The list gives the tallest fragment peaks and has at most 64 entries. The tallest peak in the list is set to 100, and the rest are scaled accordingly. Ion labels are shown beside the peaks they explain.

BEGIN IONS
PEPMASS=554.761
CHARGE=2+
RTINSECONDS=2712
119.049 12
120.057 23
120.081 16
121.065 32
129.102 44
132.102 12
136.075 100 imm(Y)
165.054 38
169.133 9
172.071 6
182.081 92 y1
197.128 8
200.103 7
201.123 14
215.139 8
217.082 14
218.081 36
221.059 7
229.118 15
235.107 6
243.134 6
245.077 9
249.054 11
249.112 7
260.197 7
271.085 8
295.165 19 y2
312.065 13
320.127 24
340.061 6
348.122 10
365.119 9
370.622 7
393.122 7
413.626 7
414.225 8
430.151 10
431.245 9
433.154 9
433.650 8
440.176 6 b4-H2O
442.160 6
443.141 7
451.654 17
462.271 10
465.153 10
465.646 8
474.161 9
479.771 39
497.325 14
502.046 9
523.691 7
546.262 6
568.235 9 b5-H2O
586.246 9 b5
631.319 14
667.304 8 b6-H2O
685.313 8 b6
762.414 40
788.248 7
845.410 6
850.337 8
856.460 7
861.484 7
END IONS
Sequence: EEAQQVELY
Est. probability: 0.99
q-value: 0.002
Protein: UDP-N-acetylhexosamine pyrophosphorylase (UAP1, Q16222)
Location: 26-34
Residues whose order the peaks leave open: E1-Q5

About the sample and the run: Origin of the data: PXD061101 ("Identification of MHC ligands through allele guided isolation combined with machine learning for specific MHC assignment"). The sample material stems from Homo sapiens. Sample conditions: strain: LP-1; material: cell line MHC class I immunopeptides; extract: 20% acetonitrile C18 elution. Proteolytic digestion was not part of the sample preparation. MS/MS on Q Exactive, fragmentation by HCD.